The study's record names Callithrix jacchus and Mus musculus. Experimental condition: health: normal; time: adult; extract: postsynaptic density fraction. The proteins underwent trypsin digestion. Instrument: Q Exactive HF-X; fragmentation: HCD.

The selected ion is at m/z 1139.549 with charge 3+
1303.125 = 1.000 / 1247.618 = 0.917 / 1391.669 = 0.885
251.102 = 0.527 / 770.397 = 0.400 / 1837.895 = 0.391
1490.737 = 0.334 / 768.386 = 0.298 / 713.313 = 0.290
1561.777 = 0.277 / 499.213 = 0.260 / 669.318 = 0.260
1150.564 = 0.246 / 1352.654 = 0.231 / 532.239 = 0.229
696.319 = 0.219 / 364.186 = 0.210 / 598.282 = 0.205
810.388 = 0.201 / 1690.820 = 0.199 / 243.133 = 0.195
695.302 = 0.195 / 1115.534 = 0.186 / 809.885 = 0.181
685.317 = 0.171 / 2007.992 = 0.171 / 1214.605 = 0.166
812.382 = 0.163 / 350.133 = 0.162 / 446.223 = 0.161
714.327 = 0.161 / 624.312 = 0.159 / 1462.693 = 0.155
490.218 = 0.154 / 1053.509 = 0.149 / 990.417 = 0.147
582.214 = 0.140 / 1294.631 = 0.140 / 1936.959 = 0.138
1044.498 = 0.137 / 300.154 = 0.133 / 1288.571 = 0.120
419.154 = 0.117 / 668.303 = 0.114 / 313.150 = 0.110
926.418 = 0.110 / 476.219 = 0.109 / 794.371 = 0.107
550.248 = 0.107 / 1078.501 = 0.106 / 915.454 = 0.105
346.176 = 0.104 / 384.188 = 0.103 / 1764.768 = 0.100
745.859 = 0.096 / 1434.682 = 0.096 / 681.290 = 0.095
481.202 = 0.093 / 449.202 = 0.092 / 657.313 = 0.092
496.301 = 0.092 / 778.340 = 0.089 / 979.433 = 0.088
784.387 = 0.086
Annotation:
y4 496.301
y5 +C(cm) 657.313
y6 +L 770.397
y9 +PAD 1053.509
y10 +P 1150.564
y11 +P 1247.618
y11++ 624.312
y13 +SG 1391.669
y14 +V 1490.737
y15 +A 1561.777
y16 +E 1690.820
y17 +F 1837.895
y18 +V 1936.959
y19 +A 2007.992
b2 +SY 251.102
b3 +I 364.186
b5 +EG 550.248
b6 +Y 713.313
b7 +V 812.382
y25-NH3++ 1294.631
b3-H2O 346.176
b5-H2O 532.239
b6-H2O 695.302
b7-H2O 794.371
a6 685.317
a7 784.387
int(IE) 243.133
int(IEG) 300.154
int(PSQ) 313.150
int(EGY) 350.133
int(PSQA) 384.188
int(EGYV) 449.202
int(PSQAD) 499.213
int(PSQADV) 598.282
Sequence: SYIEGYVPSQADVAVFEAVSGPPPADLC(cm)HALR [99%]
Modifications: carboxymethylation on C28; Molecular formula: C153H230N38O49S; Calculated mass: 3415.6395 Da; Explained intensity: 61%; Backbone bonds with an ion: 18 of 31; Residues the ladder does not order: S1-Y2, E4-G5, P8-V13, S20-G21, P24-D26, H29-R32